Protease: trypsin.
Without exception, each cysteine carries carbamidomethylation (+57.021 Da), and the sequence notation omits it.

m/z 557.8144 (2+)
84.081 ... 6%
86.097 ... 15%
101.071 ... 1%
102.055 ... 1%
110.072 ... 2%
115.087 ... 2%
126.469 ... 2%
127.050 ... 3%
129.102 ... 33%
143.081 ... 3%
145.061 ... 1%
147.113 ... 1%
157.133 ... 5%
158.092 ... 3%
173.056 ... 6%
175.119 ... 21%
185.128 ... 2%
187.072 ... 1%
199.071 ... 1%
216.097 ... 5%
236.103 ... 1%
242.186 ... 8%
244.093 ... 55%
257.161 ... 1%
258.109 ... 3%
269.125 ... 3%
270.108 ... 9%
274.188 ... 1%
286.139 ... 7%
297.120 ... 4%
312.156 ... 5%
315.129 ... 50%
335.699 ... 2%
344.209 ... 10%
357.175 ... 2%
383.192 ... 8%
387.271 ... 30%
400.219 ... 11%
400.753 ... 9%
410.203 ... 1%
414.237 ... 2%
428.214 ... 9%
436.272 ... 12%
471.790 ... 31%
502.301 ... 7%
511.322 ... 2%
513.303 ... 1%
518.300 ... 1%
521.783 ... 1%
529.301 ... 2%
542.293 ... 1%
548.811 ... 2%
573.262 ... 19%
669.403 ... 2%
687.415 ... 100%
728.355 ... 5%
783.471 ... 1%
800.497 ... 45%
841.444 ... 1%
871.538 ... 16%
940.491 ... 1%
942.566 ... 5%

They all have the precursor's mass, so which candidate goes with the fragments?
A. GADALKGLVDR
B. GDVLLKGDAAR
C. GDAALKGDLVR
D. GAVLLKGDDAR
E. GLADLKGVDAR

Candidate C, GDAALKGDLVR. Count the b and y ions that match: 12 for A, 5 for B, 19 for C, 2 for D and 3 for E.

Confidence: very high, 99%
What each peak is: {"y6": 687.415, "b3": 244.093, "b4": 315.129, "y7": 800.497, "y9(2+)": 471.790, "y3": 387.271, "y1": 175.119, "y8": 871.538, "imm L/I": 86.097, "y8(2+)": 436.272, "a5": 400.219, "y6(2+)": 344.209, "y7(2+)": 400.753, "b5": 428.214, "int. LK": 242.186, "y4": 502.301, "int. GDL": 286.139, "b2": 173.056, "imm K-NH3": 84.081, "b8": 728.355, "a3": 216.097, "int. AL-CO": 157.133, "y9": 942.566, "b4-H2O": 297.120, "y1-NH3": 158.092, "int. AA": 143.081, "int. DAA": 258.109, "int. AA-CO": 115.087, "y6-H2O": 669.403, "precursor-H2O(2+)": 548.811, "y10(2+)": 529.301, "y6-NH3(2+)": 335.699, "int. AL": 185.128, "int. LKGD": 414.237, "int. DA": 187.072, "a2": 145.061, "y2": 274.188, "b9": 841.444, "y5-NH3": 542.293, "y2-NH3": 257.161, "b5-H2O": 410.203, "y7-NH3": 783.471}